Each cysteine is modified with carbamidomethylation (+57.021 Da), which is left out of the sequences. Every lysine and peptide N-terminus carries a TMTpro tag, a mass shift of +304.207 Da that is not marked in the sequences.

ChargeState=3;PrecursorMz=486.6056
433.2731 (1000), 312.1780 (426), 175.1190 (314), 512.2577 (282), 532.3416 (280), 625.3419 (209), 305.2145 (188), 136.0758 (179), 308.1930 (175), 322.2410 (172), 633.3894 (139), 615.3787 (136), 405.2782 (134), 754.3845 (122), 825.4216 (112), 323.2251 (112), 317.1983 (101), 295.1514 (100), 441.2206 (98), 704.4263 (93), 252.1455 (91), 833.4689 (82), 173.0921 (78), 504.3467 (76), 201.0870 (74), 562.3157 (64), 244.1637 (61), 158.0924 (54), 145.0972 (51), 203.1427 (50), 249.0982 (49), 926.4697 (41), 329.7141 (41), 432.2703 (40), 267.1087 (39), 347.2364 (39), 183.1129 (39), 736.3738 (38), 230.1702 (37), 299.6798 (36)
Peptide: QVTAELAEHR (99%)
PTMs: only the fixed ones; Elemental formula: C56[13C]7H105N17[15N]2O20; Monoisotopic mass: 1456.7959 Da; Precursor mass error: -0.6 ppm; Share of listed intensity explained: 77%; Bonds covered: 9 of 9
Identified fragments: y1 (175.1190), y2 (312.1780), y3 (441.2206), y4 (512.2577), y5 (625.3419), y6 (754.3845), y7 (825.4216), y8 (926.4697), b1 (433.2731), b2 (532.3416), b3 (633.3894), b4 (704.4263), b5 (833.4689), y1-17 (158.0924), y2-17 (295.1514), y6-18 (736.3738), b3-18 (615.3787), a1 (405.2782), a2 (504.3467), int(TA-28) (145.0972), int(TA) (173.0921), int(AE) (201.0870), int(EH-18) (249.0982), int(EH) (267.1087), whole tag (305.2145)

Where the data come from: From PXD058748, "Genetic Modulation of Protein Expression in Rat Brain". Sampled organism(s): Rattus norvegicus. Conditions of this sample: material: whole brain. Proteolysis was carried out with trypsin. Fragmentation: HCD; instrument: Orbitrap Fusion.